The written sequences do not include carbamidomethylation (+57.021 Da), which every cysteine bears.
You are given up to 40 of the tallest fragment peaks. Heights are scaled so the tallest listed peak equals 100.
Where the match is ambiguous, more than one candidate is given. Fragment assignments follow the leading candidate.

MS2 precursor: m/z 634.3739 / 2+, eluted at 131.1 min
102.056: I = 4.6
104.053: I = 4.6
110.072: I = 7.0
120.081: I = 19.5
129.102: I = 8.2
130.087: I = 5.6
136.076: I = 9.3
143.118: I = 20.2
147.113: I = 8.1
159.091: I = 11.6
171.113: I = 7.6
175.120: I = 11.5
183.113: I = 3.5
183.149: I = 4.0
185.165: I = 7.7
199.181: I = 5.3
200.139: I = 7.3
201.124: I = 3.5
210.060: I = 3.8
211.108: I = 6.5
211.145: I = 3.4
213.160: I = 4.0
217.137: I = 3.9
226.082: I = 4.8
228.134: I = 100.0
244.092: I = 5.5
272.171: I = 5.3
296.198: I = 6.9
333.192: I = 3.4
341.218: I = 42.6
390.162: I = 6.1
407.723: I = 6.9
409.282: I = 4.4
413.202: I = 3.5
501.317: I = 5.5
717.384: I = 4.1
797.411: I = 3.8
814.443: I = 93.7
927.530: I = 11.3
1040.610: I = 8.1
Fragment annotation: y1 (175.120); y4 (501.317); y6 (717.384); y7 (814.443); y7++ (407.723); y8 (927.530); y9 (1040.610); b2 (228.134); b3 (341.218); y7-NH3 (797.411); b2-NH3 (211.108); a2 (200.139); LP-CO internal (183.149); VL-CO internal (185.165); LP internal (211.145); VL internal (213.160); PSEV internal (413.202); Imm-E (102.056)
Suggested sequence: LNLLPSEVLNR
How sure: 99%
Mods: none
Mass error: +2.9 ppm
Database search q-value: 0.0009
Protein: Phosphatidate cytidylyltransferase, mitochondrial (Y71F9B.2, Q9N4G7)
Location: 236-246
Species: Caenorhabditis elegans

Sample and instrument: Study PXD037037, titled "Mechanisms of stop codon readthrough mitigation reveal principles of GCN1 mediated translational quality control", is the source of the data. The study covers Caenorhabditis elegans and Homo sapiens. Digestion protease: trypsin. Instrument: Q Exactive HF; fragmentation: HCD.